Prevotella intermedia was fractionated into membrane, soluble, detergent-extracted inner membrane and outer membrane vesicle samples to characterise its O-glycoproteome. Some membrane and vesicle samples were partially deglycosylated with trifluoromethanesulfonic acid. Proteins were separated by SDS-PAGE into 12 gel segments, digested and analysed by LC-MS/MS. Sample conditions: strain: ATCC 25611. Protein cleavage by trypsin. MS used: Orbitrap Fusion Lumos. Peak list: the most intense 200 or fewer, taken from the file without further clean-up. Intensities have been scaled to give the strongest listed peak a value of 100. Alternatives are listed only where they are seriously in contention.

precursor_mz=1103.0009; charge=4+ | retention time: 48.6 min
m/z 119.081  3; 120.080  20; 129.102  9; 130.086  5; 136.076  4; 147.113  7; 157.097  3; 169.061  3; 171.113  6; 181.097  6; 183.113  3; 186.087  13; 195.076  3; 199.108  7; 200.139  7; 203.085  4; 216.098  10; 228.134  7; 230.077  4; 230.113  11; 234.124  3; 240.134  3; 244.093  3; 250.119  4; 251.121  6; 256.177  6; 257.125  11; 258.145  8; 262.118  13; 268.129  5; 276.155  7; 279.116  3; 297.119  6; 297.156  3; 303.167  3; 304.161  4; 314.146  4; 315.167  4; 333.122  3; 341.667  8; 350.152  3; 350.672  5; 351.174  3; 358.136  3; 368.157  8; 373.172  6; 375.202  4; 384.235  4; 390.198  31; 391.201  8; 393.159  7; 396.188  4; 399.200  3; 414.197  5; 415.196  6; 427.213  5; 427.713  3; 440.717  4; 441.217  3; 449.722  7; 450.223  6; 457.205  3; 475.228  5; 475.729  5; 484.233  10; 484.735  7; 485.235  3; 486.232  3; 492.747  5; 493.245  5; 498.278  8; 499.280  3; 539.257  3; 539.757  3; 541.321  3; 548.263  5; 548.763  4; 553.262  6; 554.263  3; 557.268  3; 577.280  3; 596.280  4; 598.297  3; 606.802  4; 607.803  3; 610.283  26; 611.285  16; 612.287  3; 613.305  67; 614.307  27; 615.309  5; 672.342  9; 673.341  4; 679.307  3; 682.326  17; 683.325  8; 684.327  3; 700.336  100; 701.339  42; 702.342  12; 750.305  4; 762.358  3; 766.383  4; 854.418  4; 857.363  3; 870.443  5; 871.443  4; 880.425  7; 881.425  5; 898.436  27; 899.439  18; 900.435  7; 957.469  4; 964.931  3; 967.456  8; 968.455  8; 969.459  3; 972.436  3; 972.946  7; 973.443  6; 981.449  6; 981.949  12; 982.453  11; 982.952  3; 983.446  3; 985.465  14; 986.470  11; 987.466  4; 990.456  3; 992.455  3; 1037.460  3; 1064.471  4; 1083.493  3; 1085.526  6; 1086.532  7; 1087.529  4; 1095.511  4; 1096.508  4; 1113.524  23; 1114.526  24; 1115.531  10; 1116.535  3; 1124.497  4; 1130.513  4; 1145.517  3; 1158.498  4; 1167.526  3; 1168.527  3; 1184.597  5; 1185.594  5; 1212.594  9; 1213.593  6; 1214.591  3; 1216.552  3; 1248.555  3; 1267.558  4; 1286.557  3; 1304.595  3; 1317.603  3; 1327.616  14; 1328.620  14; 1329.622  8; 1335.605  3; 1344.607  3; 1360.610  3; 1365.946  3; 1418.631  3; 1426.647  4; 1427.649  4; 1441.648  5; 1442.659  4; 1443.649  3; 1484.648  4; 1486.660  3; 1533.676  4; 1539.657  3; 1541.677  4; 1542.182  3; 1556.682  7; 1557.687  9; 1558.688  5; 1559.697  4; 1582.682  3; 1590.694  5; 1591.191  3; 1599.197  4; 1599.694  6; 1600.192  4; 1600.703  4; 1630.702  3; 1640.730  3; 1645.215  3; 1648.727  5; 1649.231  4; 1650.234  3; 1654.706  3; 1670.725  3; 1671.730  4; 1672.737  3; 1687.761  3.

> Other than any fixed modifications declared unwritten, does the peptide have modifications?
Nope.

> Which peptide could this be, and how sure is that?
RVGANDSPTSQVDNDNKYWITQGQAMFNLSNMLCGYNEK - 0.99

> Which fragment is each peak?
120.080: b2-17^2 | 129.102: y1-18 | 130.086: y1-17 | 136.076: imm Y | 147.113: y1 | 157.097: int. VG | 171.113: int. PT-28 | 181.097: int. PT-18 | 186.087: int. AN | 199.108: int. PT | 200.139: int. QV-28 | 203.085: int. AM | 216.098: int. SQ | 228.134: int. QV | 230.077: int. ND | 230.113: int. TQ | 234.124: int. FN-28 | 244.093: int. NE | 251.121: int. MF-28 | 256.177: b2 | 257.125: int. GQA | 258.145: y2-18 | 262.118: int. FN | 268.129: y4-18^2 | 276.155: y2 | 279.116: int. MF | 297.156: int. SQV-18 | 314.146: int. QGQ | 315.167: int. SQV | 333.122: int. SNM | 341.667: b7-18^2 | 350.152: int. YW | 350.672: b7^2 | 351.174: b7^2 M+1 | 358.136: int. GAND | 373.172: y3-17 | 375.202: int. FNL | 384.235: b4 | 390.198: y3 | 391.201: y3 M+1 | 393.159: int. MFN | 399.200: b8^2 | 414.197: int. PTSQ | 415.196: int. TQGQ | 440.717: b9-18^2 | 441.217: b9-18^2 M+1 | 449.722: b9^2 | 450.223: b9^2 M+1 | 457.205: int. QVDN | 484.233: b10-18^2 | 484.735: b10-18^2 M+1 | 485.235: b10-18^2 M+2 | 498.278: b5 | 499.280: b5 M+1 | 548.263: b11-18^2 | 548.763: b11-18^2 M+1 | 553.262: y4 | 554.263: y4 M+1 | 557.268: b11^2 | 596.280: b6-17 | 606.802: b12^2 | 610.283: y5 | 611.285: y5 M+1 | 612.287: y5 M+2 | 613.305: b6 | 614.307: b6 M+1 | 615.309: b6 M+2 | 672.342: a7 | 673.341: a7 M+1 | 682.326: b7-18 | 683.325: b7-18 M+1 | 684.327: b7-18 M+2 | 700.336: b7 | 701.339: b7 M+1 | 702.342: b7 M+2 | 870.443: a9 | 871.443: a9 M+1 | 880.425: b9-18 | 881.425: b9-18 M+1 | 898.436: b9 | 899.439: b9 M+1 | 900.435: b9 M+2 | 957.469: a10 | 967.456: b10-18 | 968.455: b10-18 M+1 | 969.459: b10-18 M+2 | 972.436: b18-18^2 | 981.449: b18^2 | 981.949: b18^2 M+1 | 982.453: b18^2 M+2 | 982.952: b18^2 M+3 | 985.465: b10 | 986.470: b10 M+1 | 987.466: b10 M+2 | 1085.526: a11 | 1086.532: a11 M+1 | 1087.529: a11 M+2 | 1095.511: b11-18 | 1096.508: b11-18 M+1 | 1113.524: b11 | 1114.526: b11 M+1 | 1115.531: b11 M+2 | 1116.535: b11 M+3 | 1158.498: y10 | 1184.597: a12 | 1185.594: a12 M+1 | 1212.594: b12 | 1213.593: b12 M+1 | 1214.591: b12 M+2 | 1327.616: b13 | 1328.620: b13 M+1 | 1329.622: b13 M+2 | 1539.657: b15-17 | 1556.682: b15 | 1557.687: b15 M+1 | 1558.688: b15 M+2 | 1559.697: b15 M+3 | 1590.694: y27-17^2 | 1591.191: y27-17^2 M+1 | 1599.197: y27^2 | 1599.694: y27^2 M+1 | 1600.192: y27^2 M+2 | 1600.703: y27^2 M+3 | 1670.725: b16 | 1671.730: b16 M+1 | 1672.737: b16 M+2